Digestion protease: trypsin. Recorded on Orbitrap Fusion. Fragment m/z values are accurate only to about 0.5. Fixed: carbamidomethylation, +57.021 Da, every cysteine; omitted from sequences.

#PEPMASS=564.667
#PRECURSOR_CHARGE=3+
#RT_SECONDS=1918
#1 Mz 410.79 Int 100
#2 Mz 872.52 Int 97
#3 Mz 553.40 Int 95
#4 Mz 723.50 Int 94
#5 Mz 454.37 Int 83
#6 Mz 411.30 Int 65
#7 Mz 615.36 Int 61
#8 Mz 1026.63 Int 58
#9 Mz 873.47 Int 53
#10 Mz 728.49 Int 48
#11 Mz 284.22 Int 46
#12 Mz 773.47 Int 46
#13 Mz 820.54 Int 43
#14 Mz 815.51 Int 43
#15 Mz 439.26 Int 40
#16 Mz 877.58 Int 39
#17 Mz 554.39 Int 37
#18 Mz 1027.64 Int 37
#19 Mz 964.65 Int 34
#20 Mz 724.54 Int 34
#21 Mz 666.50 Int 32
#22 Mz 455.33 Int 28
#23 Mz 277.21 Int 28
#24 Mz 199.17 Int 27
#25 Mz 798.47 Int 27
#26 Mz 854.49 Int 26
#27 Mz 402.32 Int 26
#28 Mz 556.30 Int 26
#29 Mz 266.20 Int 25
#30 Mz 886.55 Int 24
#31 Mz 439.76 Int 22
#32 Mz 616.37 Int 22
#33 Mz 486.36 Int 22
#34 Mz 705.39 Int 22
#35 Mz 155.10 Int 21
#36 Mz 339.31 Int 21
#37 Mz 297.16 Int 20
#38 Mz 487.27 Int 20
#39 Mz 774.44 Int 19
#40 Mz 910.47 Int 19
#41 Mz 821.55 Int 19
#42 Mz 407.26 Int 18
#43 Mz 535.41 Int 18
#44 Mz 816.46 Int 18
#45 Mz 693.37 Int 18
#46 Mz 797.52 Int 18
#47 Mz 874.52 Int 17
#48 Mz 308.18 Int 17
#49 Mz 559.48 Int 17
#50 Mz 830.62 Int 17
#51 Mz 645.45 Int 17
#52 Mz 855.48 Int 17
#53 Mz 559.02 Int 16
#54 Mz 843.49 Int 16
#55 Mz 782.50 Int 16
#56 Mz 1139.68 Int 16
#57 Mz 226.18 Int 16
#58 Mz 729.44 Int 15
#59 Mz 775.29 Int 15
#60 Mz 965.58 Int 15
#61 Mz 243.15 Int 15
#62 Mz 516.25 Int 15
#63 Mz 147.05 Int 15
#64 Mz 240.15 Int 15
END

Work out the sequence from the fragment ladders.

The precursor is at m/z 564.667, its charge is 3+, and its neutral mass is 1690.979 Da.

Here is the y series, read from the C-terminus and starting from water plus a proton (19.018):
y1 147.05: +128.03 = K/Q
y2 284.22: +137.17 = H
y4 454.37: +170.15 = a gap consistent with A + V, or G + L/I
y5 553.40: +99.03 = V
y6 666.50: +113.10 = L/I
y7 723.50: +57.00 = G
y8 820.54: +97.04 = P
y9 877.58: +57.04 = G
y10 964.65: +87.07 = S
MH+ minus the last y ion: 727.34 = an open gap

Reading from the N-terminal end, the b series starts at a proton (1.007):
b2 226.18: +225.17 = a gap consistent with K/Q + P
b3 339.31: +113.13 = L/I
b4 486.36: +147.05 = F
b5 615.36: +129.00 = E
b6 728.49: +113.13 = L/I
b7 815.51: +87.02 = S
b8 872.52: +57.01 = G
b10 1026.63: +154.11 = a gap consistent with G + P
b11 1139.68: +113.05 = L/I

The steps fix [gap 225.17]LFELSGPGLV[gap 170.15]H(K/Q), where a mass stands for residues that they leave open. Leu and Ile weigh the same, so both are written L.

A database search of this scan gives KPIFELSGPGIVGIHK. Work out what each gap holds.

225.17 = KP (calculated 225.148)
170.15 = GI (calculated 170.106)
Its calculated mass is 1690.977 Da, and the precursor gives 1690.979.

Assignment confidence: 0.99
Matched peaks:
m/z 147.05: y_1+
m/z 199.17: y_3++
m/z 226.18: b_2+
m/z 266.20: y_2-H2O+
m/z 277.21: y_5++
m/z 284.22: y_2+
m/z 308.18: b_5++
m/z 339.31: b_3+
m/z 410.79: y_8++
m/z 439.26: y_9++
m/z 454.37: y_4+
m/z 455.33: y_4+ iso1
m/z 486.36: b_4+
m/z 535.41: y_5-H2O+
m/z 553.40: y_5+
m/z 554.39: y_5+ iso1
m/z 559.02: p-H2O+++
m/z 615.36: b_5+
m/z 616.37: b_5+ iso1
m/z 666.50: y_6+
m/z 723.50: y_7+
m/z 724.54: y_7+ iso1
m/z 728.49: b_6+
m/z 729.44: b_6+ iso1
m/z 773.47: b_15++
m/z 782.50: y_15++
m/z 797.52: b_7-H2O+
m/z 798.47: b_7-NH3+
m/z 815.51: b_7+
m/z 816.46: b_7+ iso1
m/z 820.54: y_8+
m/z 821.55: y_8+ iso1
m/z 854.49: b_8-H2O+
m/z 855.48: b_8-H2O+ iso1
m/z 872.52: b_8+
m/z 873.47: b_8+ iso1
m/z 877.58: y_9+
m/z 964.65: y_10+
m/z 965.58: y_10+ iso1
m/z 1026.63: b_10+
m/z 1027.64: b_10+ iso1
m/z 1139.68: b_11+